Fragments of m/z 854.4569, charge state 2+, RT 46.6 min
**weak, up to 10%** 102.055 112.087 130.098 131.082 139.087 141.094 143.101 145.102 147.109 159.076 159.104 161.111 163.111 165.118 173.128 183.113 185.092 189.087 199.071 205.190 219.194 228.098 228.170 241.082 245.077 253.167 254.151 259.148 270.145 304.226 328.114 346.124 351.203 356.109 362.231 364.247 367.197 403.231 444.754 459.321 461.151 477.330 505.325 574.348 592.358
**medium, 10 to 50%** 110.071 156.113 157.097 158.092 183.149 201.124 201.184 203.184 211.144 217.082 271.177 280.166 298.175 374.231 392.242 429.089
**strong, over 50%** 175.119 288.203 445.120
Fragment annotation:
102.06	immonium E
112.09	immonium R-NH3
158.09	y(1)-NH3
175.12	y(1)
271.18	y(2)-NH3
280.17	internal LSP-H2O
288.20	y(2)
298.18	internal LSP
328.11	internal SEE-H2O
346.12	internal SEE
364.25	a(1)
392.24	b(1)
403.23	y(3)
461.15	internal SEED
477.33	a(2)
505.33	b(2)
574.35	b(3)-H2O
592.36	b(3)
Best match: (itraq8)-SLSPLSASEEDLR
Probability correct: 99%
Monoisotopic mass: 1706.8993 Da; Precursor mass error: -0.1 ppm; Matched intensity: 43%; Order not shown by the fragments: P4-E10

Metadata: The sample analysed here came from Rattus rattus. Sample details: material: INS-1E insulinoma cells; strain: INS-1E. The proteins had been digested by trypsin. Spectra were acquired by HCD fragmentation; the instrument was LTQ Orbitrap Velos.